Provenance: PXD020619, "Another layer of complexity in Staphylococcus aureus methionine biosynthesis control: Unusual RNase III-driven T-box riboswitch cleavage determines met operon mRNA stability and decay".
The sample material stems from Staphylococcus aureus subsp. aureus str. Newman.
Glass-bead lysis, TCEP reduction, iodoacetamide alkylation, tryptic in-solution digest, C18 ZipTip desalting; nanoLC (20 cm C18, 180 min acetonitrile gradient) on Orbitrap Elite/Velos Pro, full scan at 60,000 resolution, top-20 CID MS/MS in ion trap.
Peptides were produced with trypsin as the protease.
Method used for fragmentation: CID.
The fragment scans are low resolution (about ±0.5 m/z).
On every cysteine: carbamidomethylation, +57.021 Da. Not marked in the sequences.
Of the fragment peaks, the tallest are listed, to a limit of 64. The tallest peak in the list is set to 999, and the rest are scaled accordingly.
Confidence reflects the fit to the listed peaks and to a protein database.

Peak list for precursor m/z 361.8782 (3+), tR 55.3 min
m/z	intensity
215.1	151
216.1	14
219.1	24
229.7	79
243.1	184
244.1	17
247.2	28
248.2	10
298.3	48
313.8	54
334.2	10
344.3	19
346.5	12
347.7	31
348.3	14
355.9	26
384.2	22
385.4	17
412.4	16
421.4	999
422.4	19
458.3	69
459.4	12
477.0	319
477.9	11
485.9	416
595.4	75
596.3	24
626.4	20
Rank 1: IEFVHPLTK
Confidence: confident
Also possible: none in contention
Modified residues: none; Precursor error: +0.3 ppm; Intensity explained: 91%; Backbone bonds with an ion: 5 of 8; Neutral mass: 1082.613 Da
Assignments: a2 = 215.1, y4^2 = 229.7, b2 = 243.1, y5^2 = 298.3, b5^2 = 313.8, y6^2 = 347.7, y7^2 = 421.4, y4 = 458.3, y4 13C = 459.4, y8-H2O^2 = 477.0, y8^2 = 485.9, y5 = 595.4, y5 13C = 596.3, b5 = 626.4